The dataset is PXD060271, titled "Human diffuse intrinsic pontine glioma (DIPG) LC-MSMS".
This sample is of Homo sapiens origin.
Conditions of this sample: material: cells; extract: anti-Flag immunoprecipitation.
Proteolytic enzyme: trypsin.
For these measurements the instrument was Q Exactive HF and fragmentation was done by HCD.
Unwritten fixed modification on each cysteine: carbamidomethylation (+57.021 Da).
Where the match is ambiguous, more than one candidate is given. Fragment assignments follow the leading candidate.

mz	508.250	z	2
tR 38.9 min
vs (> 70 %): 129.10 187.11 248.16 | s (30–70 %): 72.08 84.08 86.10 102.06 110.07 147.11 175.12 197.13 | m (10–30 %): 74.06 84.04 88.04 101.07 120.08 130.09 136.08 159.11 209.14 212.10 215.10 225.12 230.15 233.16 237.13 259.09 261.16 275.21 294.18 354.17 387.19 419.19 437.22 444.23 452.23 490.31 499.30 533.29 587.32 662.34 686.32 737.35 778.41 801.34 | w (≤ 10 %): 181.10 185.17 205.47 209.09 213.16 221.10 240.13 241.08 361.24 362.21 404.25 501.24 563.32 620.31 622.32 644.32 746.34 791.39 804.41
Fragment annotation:
mz,ion
84.04,a1
84.08,imm(K-17)
86.10,imm(L/I)
101.07,imm(Q)
102.06,imm(E)
129.10,y1-18
130.09,y1-17
147.11,y1
197.13,a2
225.12,b2
275.21,y2
354.17,b3
387.19,y6-18^2
404.25,y3
533.29,y4
644.32,y5-18
662.34,y5
791.39,y6
Candidate sequences:
* [-17.0265]-QLEEEEKK [0.99]
Intensity explained: 37%
Bond coverage: 6 of 7
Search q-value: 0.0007
From protein: M-phase phosphoprotein 6 (MPHOSPH6, Q99547)
Protein positions: 30-37
Taxon: Homo sapiens